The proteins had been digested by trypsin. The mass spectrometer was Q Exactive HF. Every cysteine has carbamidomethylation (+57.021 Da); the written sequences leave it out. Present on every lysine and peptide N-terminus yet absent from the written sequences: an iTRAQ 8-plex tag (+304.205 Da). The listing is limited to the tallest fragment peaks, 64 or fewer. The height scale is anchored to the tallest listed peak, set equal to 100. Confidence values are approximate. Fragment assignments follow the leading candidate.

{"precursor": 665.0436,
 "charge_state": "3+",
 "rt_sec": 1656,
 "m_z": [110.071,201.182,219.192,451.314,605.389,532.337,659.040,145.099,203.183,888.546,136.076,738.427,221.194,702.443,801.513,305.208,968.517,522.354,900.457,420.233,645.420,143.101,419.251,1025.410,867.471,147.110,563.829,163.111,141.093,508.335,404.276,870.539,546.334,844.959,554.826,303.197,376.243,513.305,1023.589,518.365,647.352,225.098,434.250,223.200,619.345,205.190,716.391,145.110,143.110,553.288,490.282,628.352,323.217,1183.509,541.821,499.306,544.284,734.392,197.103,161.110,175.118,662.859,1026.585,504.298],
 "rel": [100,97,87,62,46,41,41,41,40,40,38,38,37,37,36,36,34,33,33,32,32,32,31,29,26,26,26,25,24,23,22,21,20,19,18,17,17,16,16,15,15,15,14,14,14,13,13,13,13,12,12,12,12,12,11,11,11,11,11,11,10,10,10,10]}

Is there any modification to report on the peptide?
No, there is none to report.

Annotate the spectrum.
[(451.314, "y1"), (522.354, "y2"), (738.427, "y4"), (867.471, "y5"), (968.517, "y6"), (553.288, "y7++"), (419.251, "b1"), (532.337, "b2"), (645.420, "b3"), (702.443, "b4"), (801.513, "b5"), (888.546, "b6"), (513.305, "b7++"), (563.829, "b8++"), (628.352, "b9++"), (544.284, "y7-H2O++"), (870.539, "b6-H2O"), (504.298, "b7-H2O++"), (554.826, "b8-H2O++"), (619.345, "b9-H2O++"), (662.859, "b10-H2O++"), (659.040, "p-H2O+++"), (197.103, "int SH-CO"), (225.098, "int SH"), (110.071, "imm. H")]

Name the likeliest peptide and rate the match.
NLIGVSHTESEAK
Certainty: 99%

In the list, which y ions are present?
y1, y2, y4, y5, y6 and y7.

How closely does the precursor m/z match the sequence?
A theoretical m/z of 665.0440 puts the error at -0.6 ppm.

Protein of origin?
Cytochrome c1, heme protein, mitochondrial (C7M84_004636, A0A3R7QSN8), residues 116 to 128.

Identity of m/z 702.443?
Ion: b4. m/z: 702.443. Corresponds to the first 4 residues (NLIG), charge 1+.